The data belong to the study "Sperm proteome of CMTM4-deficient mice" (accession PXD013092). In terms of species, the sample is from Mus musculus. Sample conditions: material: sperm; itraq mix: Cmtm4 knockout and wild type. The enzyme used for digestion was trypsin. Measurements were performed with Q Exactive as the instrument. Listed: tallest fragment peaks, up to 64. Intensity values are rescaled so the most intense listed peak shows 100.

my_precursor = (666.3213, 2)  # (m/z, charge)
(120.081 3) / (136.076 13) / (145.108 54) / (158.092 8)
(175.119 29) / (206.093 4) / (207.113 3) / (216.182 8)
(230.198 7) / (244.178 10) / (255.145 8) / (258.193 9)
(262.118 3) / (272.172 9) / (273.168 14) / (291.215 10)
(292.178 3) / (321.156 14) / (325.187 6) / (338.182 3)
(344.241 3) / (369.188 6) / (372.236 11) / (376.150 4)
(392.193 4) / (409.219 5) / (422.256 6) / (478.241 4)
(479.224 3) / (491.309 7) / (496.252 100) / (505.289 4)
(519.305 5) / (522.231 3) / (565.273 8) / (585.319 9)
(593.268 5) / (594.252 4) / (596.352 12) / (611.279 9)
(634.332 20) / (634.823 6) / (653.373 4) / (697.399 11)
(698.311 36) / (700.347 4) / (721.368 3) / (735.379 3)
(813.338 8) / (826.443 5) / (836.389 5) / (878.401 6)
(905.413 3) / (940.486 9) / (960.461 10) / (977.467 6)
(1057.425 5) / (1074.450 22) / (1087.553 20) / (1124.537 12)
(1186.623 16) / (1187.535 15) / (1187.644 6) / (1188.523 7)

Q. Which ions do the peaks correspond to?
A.
175.119 → y1 +R
338.182 → y2 +Y
409.219 → y3 +A
496.252 → y4 +S
611.279 → y5 +N(deam)
698.311 → y6 +S
813.338 → y7 +D
1074.450 → y9 +NF
258.193 → b1 +(itraq4)-I
372.236 → b2 +N
519.305 → b3 +F
634.332 → b4 +D
721.368 → b5 +S
836.389 → b6 +N(deam)
158.092 → y1-NH3
321.156 → y2-NH3
392.193 → y3-NH3
478.241 → y4-H2O
479.224 → y4-NH3
593.268 → y5-H2O
594.252 → y5-NH3
1057.425 → y9-NH3
905.413 → b7-H2O
230.198 → a1
344.241 → a2
491.309 → a3
262.118 → internal NF
120.081 → Imm-F
136.076 → Imm-Y
145.108 → cleaved tag

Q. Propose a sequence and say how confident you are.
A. (itraq4)-INFDSN(deam)SAYR
ID confidence: 99%
Next best: nothing close

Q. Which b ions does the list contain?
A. b1, b2, b3, b4, b5 and b6.

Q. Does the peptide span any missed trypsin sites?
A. None were missed.